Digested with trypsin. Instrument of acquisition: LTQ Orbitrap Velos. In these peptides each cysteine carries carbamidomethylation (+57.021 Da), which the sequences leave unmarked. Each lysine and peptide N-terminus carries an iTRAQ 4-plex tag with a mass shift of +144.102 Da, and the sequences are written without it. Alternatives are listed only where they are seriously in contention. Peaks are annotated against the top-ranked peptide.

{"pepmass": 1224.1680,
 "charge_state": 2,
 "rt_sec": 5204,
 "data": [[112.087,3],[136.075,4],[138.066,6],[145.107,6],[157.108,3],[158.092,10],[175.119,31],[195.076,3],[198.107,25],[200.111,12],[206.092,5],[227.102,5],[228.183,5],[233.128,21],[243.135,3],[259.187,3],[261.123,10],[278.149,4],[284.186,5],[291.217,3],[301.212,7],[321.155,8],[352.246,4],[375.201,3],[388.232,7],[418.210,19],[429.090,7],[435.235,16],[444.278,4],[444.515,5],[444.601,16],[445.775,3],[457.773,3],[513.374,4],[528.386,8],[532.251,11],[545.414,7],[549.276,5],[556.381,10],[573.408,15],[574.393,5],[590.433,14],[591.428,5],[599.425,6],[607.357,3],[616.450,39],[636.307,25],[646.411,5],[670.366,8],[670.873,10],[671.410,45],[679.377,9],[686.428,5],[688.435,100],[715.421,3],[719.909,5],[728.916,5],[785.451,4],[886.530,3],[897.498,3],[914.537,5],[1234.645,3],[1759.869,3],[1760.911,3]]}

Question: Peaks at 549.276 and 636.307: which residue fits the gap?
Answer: gap=87.031; residue=serine (S); residue mass=87.032

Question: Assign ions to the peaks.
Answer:
175.119,y1 +R
435.235,y3 +PY
549.276,y4 +N
636.307,y5 +S
1234.645,y11
1759.869,y15
301.212,b1 +R
573.408,b2 +K
688.435,b3 +D
914.537,b5 +PE
679.377,b9^2
728.916,b10^2 +V
785.451,b11^2 +L
157.108,y1-18
158.092,y1-17
321.155,y2-17
418.210,y3-17
532.251,y4-17
556.381,b2-17
671.410,b3-17
897.498,b5-17
670.366,b9-18^2
670.873,b9-17^2
719.909,b10-18^2
545.414,a2
886.530,a5
227.102,int PE
233.128,int PY-28
243.135,int EL
261.123,int PY
388.232,int KD
112.087,imm. R-17
136.075,imm. Y
145.107,cleaved tag

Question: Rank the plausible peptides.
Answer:
1. RKDPELWGSVLLESNPYR (confidence 99%)

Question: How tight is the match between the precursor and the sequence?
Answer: +0.1 ppm, based on a calculated m/z of 1224.1679.